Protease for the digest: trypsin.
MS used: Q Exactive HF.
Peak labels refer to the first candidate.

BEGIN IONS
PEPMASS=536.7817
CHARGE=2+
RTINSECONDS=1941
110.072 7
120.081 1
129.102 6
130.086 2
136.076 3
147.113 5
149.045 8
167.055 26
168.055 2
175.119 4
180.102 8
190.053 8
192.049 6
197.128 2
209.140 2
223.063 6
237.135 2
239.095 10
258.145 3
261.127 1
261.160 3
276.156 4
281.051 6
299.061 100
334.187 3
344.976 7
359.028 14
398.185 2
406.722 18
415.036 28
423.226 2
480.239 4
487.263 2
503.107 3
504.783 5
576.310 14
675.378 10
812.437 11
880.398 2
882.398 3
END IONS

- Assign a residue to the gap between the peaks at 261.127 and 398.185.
  Gap: 137.058 | Match: histidine (H) | Residue mass: 137.059

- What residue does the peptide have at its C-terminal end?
  Residue: arginine (R).

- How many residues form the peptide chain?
  It contains 9 residues.

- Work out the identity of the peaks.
  immonium H = 110.072, y1 = 175.119, b2-CH4SO = 197.128, b2 = 261.127, b3-CH4SO = 334.187, b3 = 398.185, y7 2+ = 406.722, y8 2+ = 480.239, parent-CH4SO 2+ = 504.783, y5 = 576.310, y6 = 675.378, y7 = 812.437

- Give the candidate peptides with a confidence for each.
  #1 LM[Oxidation]HVSNLSR [firm, 99%]

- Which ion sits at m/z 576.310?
  That peak, m/z 576.310, is y5: the last 5 residues (SNLSR), charge 1+.

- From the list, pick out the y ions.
  y1, y5, y6, y7 and y8.